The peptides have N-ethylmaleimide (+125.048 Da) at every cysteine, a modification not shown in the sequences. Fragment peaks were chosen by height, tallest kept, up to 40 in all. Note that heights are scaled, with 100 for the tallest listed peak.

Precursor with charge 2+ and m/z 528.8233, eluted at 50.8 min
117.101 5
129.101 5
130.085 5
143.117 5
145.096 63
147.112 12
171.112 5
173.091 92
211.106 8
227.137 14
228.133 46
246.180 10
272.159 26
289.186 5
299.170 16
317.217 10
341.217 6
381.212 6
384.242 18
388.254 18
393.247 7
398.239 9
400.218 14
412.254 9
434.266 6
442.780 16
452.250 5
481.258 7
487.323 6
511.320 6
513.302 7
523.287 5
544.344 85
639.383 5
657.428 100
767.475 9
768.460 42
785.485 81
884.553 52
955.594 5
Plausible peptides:
#1 TAVQLGVAAVK (prob. 99%)
Modifications: none
Error: -1.7 ppm
Share of listed intensity explained: 89%
Bond coverage: 10 of 10
Neutral mass: 1055.632 Da
Termini: one end was not made by the enzyme
Annotation:
ion	m/z
y7	657.428
b2	173.091
y6	544.344
y8	785.485
a2	145.096
y9	884.553
int(VQ)	228.133
y8-NH3	768.460
b3	272.159
y4	388.254
int(AVQ)	299.170
y9++	442.780
b4	400.218
y1	147.112
y3	317.217
y2	246.180
int(AVQL)	412.254
int(VQLG)	398.239
b5	513.302
y8++	393.247
int(VQL)	341.217
y9-NH3++	434.266
y5	487.323
int(AV)	171.112
int(AV-CO)	143.117
y1-NH3	130.085
y1-H2O	129.101
y10	955.594

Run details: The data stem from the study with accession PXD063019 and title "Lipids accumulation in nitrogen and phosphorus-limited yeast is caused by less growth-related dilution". Organisms in this study: Yarrowia lipolytica and Rhodotorula toruloides. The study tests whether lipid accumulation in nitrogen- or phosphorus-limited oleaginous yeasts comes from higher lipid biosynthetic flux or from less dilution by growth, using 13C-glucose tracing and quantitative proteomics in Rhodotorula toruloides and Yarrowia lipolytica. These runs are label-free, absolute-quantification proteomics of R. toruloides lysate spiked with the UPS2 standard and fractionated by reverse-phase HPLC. The sample: strain: IFO0880; material: cells; method: label-free data-dependent acquisition, Orbitrap Fusion Lumos. The proteins underwent trypsin digestion. Fragmentation type: HCD.